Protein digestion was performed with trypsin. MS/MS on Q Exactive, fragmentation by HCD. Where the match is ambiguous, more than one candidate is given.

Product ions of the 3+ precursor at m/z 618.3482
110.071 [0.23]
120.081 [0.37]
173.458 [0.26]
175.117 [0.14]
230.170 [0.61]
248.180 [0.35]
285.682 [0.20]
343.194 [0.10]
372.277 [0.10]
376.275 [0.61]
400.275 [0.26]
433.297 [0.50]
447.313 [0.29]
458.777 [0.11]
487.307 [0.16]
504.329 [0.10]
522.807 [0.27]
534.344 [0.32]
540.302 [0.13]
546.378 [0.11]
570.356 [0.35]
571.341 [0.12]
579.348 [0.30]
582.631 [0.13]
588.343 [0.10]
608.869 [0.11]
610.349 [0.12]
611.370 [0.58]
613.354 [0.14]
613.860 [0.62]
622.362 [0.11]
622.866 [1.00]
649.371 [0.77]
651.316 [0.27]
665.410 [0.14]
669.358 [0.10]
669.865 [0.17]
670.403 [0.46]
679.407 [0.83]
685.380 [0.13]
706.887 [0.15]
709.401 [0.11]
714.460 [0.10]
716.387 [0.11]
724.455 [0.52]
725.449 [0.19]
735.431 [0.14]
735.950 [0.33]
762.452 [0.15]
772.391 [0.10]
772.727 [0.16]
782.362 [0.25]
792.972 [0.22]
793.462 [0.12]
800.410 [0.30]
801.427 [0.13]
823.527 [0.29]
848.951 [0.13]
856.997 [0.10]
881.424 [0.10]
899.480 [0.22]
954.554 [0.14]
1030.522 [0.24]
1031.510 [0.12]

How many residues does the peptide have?
It contains 13 residues.

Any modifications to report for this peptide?
The answer is yes: a TMT 6/10/11-plex tag on the N-terminus and a TMT 6/10/11-plex tag on K13.

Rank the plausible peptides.
[TMT6plex]-GIPNLVMVDDHGK[TMT6plex]
Estimated confidence: very strong

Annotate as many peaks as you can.
376.275  y1
433.297  y2
570.356  y3
285.682  y3 2+
685.380  y4
343.194  y4 2+
800.410  y5
899.480  y6
1030.522  y7
400.275  b2
611.370  b4
724.455  b5
823.527  b6
954.554  b7
372.277  a2
110.071  immonium H
230.170  whole tag

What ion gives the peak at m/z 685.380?
The identity of the m/z 685.380 peak is y4: the last 4 residues (DHGK), charge 1+.

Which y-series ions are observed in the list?
y1, y2, y3, y4, y5, y6 and y7.